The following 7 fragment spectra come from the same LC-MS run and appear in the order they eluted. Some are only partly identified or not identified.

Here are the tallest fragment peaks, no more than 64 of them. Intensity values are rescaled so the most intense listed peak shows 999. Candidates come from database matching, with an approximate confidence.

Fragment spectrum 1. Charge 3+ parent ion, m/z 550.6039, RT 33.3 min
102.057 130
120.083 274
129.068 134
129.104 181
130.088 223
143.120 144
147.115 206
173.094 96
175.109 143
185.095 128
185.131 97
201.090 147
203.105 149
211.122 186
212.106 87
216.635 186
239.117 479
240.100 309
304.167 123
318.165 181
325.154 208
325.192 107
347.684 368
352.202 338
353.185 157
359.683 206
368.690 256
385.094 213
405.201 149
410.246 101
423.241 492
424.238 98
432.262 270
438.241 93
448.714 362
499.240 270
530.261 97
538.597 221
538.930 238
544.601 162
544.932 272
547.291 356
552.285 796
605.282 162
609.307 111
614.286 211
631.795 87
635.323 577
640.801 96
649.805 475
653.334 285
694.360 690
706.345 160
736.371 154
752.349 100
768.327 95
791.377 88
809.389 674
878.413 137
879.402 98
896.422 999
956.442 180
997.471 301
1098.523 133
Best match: unassigned
Precursor neutral mass: 1648.790 Da

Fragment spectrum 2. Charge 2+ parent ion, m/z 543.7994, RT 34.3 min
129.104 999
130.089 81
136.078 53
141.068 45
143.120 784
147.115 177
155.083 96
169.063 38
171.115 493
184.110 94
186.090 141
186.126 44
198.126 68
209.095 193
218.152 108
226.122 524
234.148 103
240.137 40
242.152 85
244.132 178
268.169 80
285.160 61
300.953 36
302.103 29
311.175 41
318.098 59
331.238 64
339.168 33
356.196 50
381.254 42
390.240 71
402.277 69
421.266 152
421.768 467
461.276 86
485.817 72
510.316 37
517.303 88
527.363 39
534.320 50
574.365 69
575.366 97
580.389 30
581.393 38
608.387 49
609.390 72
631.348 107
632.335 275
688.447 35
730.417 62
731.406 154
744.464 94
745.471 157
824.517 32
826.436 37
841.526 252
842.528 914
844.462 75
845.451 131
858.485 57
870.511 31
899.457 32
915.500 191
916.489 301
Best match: AVANVN[+0.9840]DAIAK (confident, 98%)
Precursor error: +11.5 ppm | Precursor neutral mass: 1085.584 Da | Order taken from the database: A1-V2
Fragment annotation: 147.12 [y1], 218.15 [y2], 331.24 [y3], 402.28 [y4], 517.30 [y5], 632.34 [y6], 731.41 [y7], 845.45 [y8], 916.49 [y9], 171.12 [b2], 242.15 [b3], 356.20 [b4], 129.10 [y1-H2O], 130.09 [y1-NH3], 899.46 [y9-NH3], 339.17 [b4-NH3], 143.12 [a2], 285.16 [int VAN], 302.10 [int N[+0.9840]DA]

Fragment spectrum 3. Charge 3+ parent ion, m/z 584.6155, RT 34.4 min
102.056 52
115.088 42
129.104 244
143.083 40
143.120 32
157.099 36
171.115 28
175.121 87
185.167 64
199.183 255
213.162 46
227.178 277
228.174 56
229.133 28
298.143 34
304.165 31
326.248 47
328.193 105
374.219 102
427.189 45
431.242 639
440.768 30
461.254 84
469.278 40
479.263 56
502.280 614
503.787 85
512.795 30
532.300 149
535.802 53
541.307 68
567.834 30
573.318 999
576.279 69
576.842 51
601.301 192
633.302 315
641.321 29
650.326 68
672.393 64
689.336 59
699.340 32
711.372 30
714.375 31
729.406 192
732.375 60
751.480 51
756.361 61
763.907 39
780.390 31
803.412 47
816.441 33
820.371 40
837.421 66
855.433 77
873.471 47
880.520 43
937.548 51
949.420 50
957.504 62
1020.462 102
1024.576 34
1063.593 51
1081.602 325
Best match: KGEM[+15.9949]INMEAVGN[+0.9840]GQTR (leaning, 80%) / KGEMINM[+15.9949]EAVGN[+0.9840]GQTR (doubtful, 5%)
Precursor neutral mass: 1750.825 Da
Fragment annotation under the best match: 175.12 [y1], 461.25 [y4], 576.28 [y5], 633.30 [y6], 732.38 [y7], 803.41 [y8], 689.34 [b6], 820.37 [b7], 949.42 [b8], 1020.46 [b9], 714.38 [y7-H2O], 298.14 [b3-NH3], 102.06 [imm E]

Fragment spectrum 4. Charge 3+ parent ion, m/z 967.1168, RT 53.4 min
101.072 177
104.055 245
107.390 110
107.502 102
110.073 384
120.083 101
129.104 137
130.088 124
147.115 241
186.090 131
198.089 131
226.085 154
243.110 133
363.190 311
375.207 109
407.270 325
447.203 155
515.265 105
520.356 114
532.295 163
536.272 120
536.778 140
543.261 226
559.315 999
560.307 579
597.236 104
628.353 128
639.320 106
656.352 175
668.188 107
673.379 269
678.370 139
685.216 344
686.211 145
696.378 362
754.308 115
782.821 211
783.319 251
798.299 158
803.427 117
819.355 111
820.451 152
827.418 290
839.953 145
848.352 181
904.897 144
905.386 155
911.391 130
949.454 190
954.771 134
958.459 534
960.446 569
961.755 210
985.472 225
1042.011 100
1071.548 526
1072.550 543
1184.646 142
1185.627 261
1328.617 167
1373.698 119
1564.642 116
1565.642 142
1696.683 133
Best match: QNDDNDLIAHSDADGMILMMHPVSEK selected as M+3 (leaning, 70%) / QNDDN[+0.9840]DLIAHSDADGMILMMHPVSEK selected as M+2 (doubtful, 15%)
Precursor neutral mass: 2898.329 Da (M+3 peak)
Fragment annotation under the best match: 147.12 [y1], 363.19 [y3], 559.32 [y5], 696.38 [y6], 827.42 [y7], 958.46 [y8], 1071.55 [y9], 536.27 [y9²⁺], 1184.65 [y10], 949.45 [y17²⁺], 243.11 [b2], 129.10 [y1-H2O], 130.09 [y1-NH3], 678.37 [y6-H2O], 226.09 [b2-NH3], 685.22 [b6-NH3], 798.30 [b7-NH3], 911.39 [b8-NH3], 754.31 [b14-NH3²⁺], 1564.64 [b15-NH3], 782.82 [b15-NH3²⁺], 848.35 [b16-NH3²⁺], 904.90 [b17-NH3²⁺], 101.07 [a1], 960.45 [p-NH3³⁺], 104.06 [imm M], 110.07 [imm H], 536.78 [y9²⁺ iso1], 783.32 [b15-NH3²⁺ iso1], 1072.55 [y9 iso1], 1565.64 [b15-NH3 iso1]

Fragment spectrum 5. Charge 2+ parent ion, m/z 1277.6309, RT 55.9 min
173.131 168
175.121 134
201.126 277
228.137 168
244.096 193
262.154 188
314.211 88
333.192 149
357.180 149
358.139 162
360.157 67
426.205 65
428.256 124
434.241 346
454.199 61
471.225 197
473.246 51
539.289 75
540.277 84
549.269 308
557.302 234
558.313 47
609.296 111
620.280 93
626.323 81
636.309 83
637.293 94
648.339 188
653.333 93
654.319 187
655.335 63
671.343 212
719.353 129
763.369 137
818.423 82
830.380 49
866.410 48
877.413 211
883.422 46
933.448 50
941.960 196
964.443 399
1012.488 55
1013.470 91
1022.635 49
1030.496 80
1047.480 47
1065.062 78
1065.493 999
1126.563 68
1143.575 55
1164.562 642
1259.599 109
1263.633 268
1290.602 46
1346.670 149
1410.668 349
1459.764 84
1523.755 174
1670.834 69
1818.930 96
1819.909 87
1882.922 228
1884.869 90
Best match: TVLNENPDFIM[+15.9949]VVTSNDVDTASR selected as M+1 (confident, 99%)
Precursor neutral mass: 2553.247 Da (M+1 peak) | Order taken from the database: T1-V2, P7-D8
Fragment annotation: 175.12 [y1], 262.15 [y2], 333.19 [y3], 434.24 [y4], 549.27 [y5], 648.34 [y6], 763.37 [y7], 877.41 [y8], 964.44 [y9], 1065.49 [y10], 1164.56 [y11], 1263.63 [y12], 1410.67 [y13], 1523.76 [y14], 1670.83 [y15], 1882.92 [y17], 941.96 [y17²⁺], 201.13 [b2], 314.21 [b3], 428.26 [b4], 557.30 [b5], 671.34 [b6], 883.42 [b8], 1030.50 [b9], 1143.58 [b10], 1047.48 [y10-H2O], 1346.67 [y13-CH4SO], 1459.76 [y14-CH4SO], 933.45 [y17-NH3²⁺], 539.29 [b5-H2O], 540.28 [b5-NH3], 653.33 [b6-H2O], 654.32 [b6-NH3], 1012.49 [b9-H2O], 1013.47 [b9-NH3], 1126.56 [b10-NH3], 173.13 [a2], 228.14 [int LN], 244.10 [int NE], 357.18 [int LNE], 358.14 [int NEN], 360.16 [int PDF], 471.23 [int LNEN], 473.25 [int PDFI], 620.28 [int PDFIM[+15.9949]], 719.35 [int PDFIM[+15.9949]V]

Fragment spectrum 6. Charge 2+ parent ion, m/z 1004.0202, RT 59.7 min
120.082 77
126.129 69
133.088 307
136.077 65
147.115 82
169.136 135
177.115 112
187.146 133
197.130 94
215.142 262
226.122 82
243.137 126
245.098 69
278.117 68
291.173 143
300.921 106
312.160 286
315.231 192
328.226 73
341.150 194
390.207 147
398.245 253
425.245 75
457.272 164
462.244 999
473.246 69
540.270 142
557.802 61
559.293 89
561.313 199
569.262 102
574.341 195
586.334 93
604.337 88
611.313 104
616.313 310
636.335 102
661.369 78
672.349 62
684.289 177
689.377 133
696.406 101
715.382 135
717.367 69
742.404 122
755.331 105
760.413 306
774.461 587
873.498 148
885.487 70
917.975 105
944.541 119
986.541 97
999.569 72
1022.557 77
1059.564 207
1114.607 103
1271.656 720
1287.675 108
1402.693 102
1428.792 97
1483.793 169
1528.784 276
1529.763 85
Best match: TIIEFMPGMTGIVGPNGSGK selected as M+1 (confident, 99%)
Precursor neutral mass: 2006.026 Da (M+1 peak) | Order taken from the database: T1-I2, P7-M9, G11-I12, N16-G17, S18-G19
Fragment annotation: 147.12 [y1], 291.17 [y3], 462.24 [y5], 559.29 [y6], 616.31 [y7], 715.38 [y8], 885.49 [y10], 986.54 [y11], 1271.66 [y14], 636.34 [y14²⁺], 1402.69 [y15], 215.14 [b2], 328.23 [b3], 457.27 [b4], 604.34 [b5], 197.13 [b2-H2O], 586.33 [b5-H2O], 717.37 [b6-H2O], 187.15 [a2], 390.21 [int IEF], 120.08 [imm F]

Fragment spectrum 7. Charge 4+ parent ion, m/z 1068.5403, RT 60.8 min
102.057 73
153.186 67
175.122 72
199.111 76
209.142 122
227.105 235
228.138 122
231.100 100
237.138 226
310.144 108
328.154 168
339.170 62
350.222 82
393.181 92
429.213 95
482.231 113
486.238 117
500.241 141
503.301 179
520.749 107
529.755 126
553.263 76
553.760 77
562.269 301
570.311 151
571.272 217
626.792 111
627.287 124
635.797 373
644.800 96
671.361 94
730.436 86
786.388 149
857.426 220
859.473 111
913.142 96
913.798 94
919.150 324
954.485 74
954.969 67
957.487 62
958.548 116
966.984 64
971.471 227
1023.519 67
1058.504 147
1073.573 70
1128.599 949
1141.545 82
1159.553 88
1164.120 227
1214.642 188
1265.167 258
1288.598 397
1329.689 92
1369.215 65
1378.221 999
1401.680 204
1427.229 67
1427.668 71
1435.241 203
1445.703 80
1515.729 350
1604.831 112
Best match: HVLGYTDANSTELNPETTAPIIDLMKDQEDVENLGGTLR selected as M+1 (confident, 99%)
Precursor neutral mass: 4270.132 Da (M+1 peak) | Order taken from the database: H1-V2, G4-Y5, P20-I21, D23-K26, D27-E29, N33-L34, G35-L38
Fragment annotation: 175.12 [y1], 503.30 [y5], 730.44 [y7], 859.47 [y8], 958.55 [y9], 1073.57 [y10], 1445.70 [y13], 966.98 [y17²⁺], 1023.52 [y18²⁺], 1128.60 [y20²⁺], 1164.12 [y21²⁺], 1214.64 [y22²⁺], 1265.17 [y23²⁺], 1329.69 [y24²⁺], 1378.22 [y25²⁺], 919.15 [y25³⁺], 1435.24 [y26²⁺], 237.14 [b2], 350.22 [b3], 570.31 [b5], 671.36 [b6], 786.39 [b7], 857.43 [b8], 429.21 [b8²⁺], 971.47 [b9], 486.24 [b9²⁺], 1058.50 [b10], 529.76 [b10²⁺], 1159.55 [b11], 1288.60 [b12], 644.80 [b12²⁺], 1401.68 [b13], 1515.73 [b14], 1369.22 [y25-H2O²⁺], 520.75 [b10-H2O²⁺], 1141.55 [b11-H2O], 571.27 [b11-H2O²⁺], 635.80 [b12-H2O²⁺], 209.14 [a2], 199.11 [int PE-CO], 227.11 [int PE], 228.14 [int LN], 231.10 [int TE], 310.14 [int PET-H2O], 328.15 [int PET], 500.24 [int PETTA], 102.06 [imm E]

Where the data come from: Experimental condition: material: bacterial cells; medium: meat simulation medium; time: exponential growth phase. The peptides result from digestion with trypsin. Mass spectrometer: Q Exactive HF-X. Fragmentation method: HCD.